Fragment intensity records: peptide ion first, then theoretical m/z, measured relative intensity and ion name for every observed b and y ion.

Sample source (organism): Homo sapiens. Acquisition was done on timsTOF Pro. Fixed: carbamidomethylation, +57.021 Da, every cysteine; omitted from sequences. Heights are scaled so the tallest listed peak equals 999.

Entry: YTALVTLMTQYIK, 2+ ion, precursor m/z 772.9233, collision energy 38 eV
260.197  526 (y2); 265.118  668 (b2); 336.155  601 (b3); 423.260  774 (y3); 449.239  390 (b4); 548.308  563 (b5); 551.319  158 (y4); 649.356  871 (b6)
652.366  608 (y5); 783.407  683 (y6); 893.480  308 (b8); 896.491  503 (y7); 997.539  999 (y8); 1096.607  661 (y9); 1209.691  406 (y10); 1280.728  210 (y11)

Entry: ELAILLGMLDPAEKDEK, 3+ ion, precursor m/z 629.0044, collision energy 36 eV
243.134  782 (b2); 276.155  743 (y2); 314.171  356 (b3); 391.182  651 (y3); 408.709  999 (y7^2); 427.255  550 (b4); 466.222  844 (y8^2); 519.277  503 (y4)
540.339  511 (b5); 616.795  736 (y11^2); 648.320  155 (y5); 673.337  790 (y12^2); 719.357  356 (y6); 729.879  380 (y13^2); 816.410  968 (y7); 821.940  426 (y15^2)
931.437  364 (y8); 1044.521  480 (y9); 1232.583  496 (y11)

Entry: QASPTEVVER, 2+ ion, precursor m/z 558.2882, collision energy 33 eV
403.230  685 (y3); 502.298  999 (y4); 631.341  552 (y5); 732.389  904 (y6); 812.415  714 (b8); 829.441  799 (y7); 916.473  190 (y8); 987.511  580 (y9)

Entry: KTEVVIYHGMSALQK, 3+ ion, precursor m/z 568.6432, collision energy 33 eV
388.255  253 (y3); 514.282  999 (b9^2); 557.329  259 (b5); 623.318  522 (b11^2); 623.834  50 (y11^2); 670.413  194 (b6); 734.387  502 (y7); 833.477  298 (b7)
1147.593  94 (y10)

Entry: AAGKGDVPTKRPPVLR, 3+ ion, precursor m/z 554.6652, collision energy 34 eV
291.192  915 (y5^2); 483.814  999 (y8^2); 500.246  415 (b6); 532.340  999 (y9^2); 581.377  232 (y5); 581.875  577 (y10^2); 639.388  70 (y11^2); 667.899  943 (y12^2)
760.457  879 (y14^2); 795.976  520 (y15^2)

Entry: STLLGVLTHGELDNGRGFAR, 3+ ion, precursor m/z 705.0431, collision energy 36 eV
389.209  872 (y7^2); 450.246  500 (y4); 472.277  767 (b5); 503.265  682 (y9^2); 571.345  598 (b6); 596.297  626 (y11^2); 663.369  514 (y6); 664.826  422 (y12^2)
715.350  767 (y13^2); 771.892  647 (y14^2); 777.411  520 (y7); 821.426  879 (y15^2); 849.937  697 (y16^2); 906.479  682 (y17^2); 963.021  999 (y18^2); 1191.587  584 (y11)

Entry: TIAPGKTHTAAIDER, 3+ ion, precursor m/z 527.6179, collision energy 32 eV
304.162  849 (y2); 489.772  875 (b10^2); 532.273  504 (y4); 603.310  716 (y5); 648.339  256 (y12^2); 674.347  999 (y6); 683.857  902 (y13^2); 775.394  539 (y7)
912.453  398 (y8); 1013.501  168 (y9)

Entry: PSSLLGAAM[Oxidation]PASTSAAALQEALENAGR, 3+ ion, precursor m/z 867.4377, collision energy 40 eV
385.208  639 (b4); 498.292  987 (b5); 546.263  604 (y5); 626.351  859 (b7); 659.347  558 (y6); 697.388  627 (b8); 730.384  999 (y7); 844.423  581 (b9)
859.427  999 (y8); 878.945  290 (y18^2); 987.485  999 (y9); 1012.513  546 (b11); 1100.569  720 (y10); 1171.607  616 (y11); 1429.699  360 (b16)

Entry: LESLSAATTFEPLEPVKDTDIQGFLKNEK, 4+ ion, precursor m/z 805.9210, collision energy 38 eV
330.166  732 (b3); 443.250  465 (b4); 518.293  663 (y4); 530.282  827 (b5); 601.319  353 (b6); 631.377  77 (y5); 672.356  448 (b7); 778.446  542 (y6)
866.467  396 (y15^2); 963.526  482 (y8); 987.531  913 (y17^2); 1036.057  999 (y18^2); 1174.113  500 (y20^2); 1193.605  568 (b22^2); 1224.636  655 (y21^2)

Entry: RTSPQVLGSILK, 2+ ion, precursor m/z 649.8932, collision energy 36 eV
442.241  744 (b4); 517.334  710 (y5); 570.299  699 (b5); 669.368  699 (b6); 782.452  222 (b7); 839.473  999 (b8); 926.505  977 (b9); 1039.589  866 (b10)
1152.674  810 (b11)

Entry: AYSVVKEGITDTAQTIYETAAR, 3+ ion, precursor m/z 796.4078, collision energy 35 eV
246.156  97 (y2); 421.208  774 (b4); 547.283  97 (y5); 710.347  806 (y6); 732.372  956 (b14^2); 782.896  612 (b15^2); 823.431  999 (y7); 834.436  687 (b8)
924.479  913 (y8); 934.473  709 (y17^2); 984.008  580 (y18^2); 1052.537  258 (y9); 1077.058  698 (y20^2); 1163.594  580 (b11); 1224.622  258 (y11); 1264.642  838 (b12)
1335.679  623 (b13)

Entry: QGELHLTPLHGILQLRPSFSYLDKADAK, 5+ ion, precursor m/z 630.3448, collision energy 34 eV
333.177  674 (y3); 404.214  621 (y4); 532.309  422 (y5); 565.273  888 (b5); 647.336  762 (y6); 678.357  637 (b6); 760.420  303 (y7); 869.960  999 (y15^2)
1080.084  577 (y19^2); 1136.626  777 (y20^2); 1157.584  474 (y10); 1497.770  348 (y13)

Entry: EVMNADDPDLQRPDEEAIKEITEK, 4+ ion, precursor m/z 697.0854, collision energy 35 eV
377.203  895 (y3); 490.287  575 (y4); 619.330  452 (y5); 747.425  565 (y6); 860.509  339 (y7); 899.981  735 (y15^2); 1006.021  942 (y17^2); 1060.589  452 (y9)
1063.534  877 (y18^2); 1121.048  999 (y19^2); 1156.566  933 (y20^2)

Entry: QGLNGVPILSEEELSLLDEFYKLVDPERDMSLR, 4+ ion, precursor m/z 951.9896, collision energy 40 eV
253.641  23 (y4^2); 299.171  223 (b3); 375.235  153 (y3); 389.205  188 (y6^2); 413.214  286 (b4); 470.236  264 (b5); 502.253  994 (y8^2); 506.276  301 (y4)
569.304  999 (b6); 609.301  226 (y10^2); 621.302  183 (y5); 665.843  256 (y11^2); 666.357  188 (b7); 729.890  211 (y12^2); 777.404  90 (y6); 779.441  349 (b8)
811.422  228 (y13^2); 884.956  241 (y14^2); 892.525  63 (b9); 949.477  148 (y15^2); 979.557  108 (b10); 1003.499  183 (y8); 1006.991  422 (y16^2); 1063.533  231 (y17^2)
1108.600  171 (b11); 1118.526  70 (y9); 1120.075  279 (y18^2); 1163.591  244 (y19^2); 1220.133  402 (y20^2); 1237.642  70 (b12); 1284.654  23 (y21^2); 1330.678  100 (y11)
1349.176  53 (y22^2); 1366.685  115 (b13); 1401.726  171 (b25^2); 1413.697  133 (y23^2); 1457.213  138 (y24^2); 1458.773  141 (y12); 1513.755  143 (y25^2); 1514.774  216 (b27^2)
1566.801  90 (b15)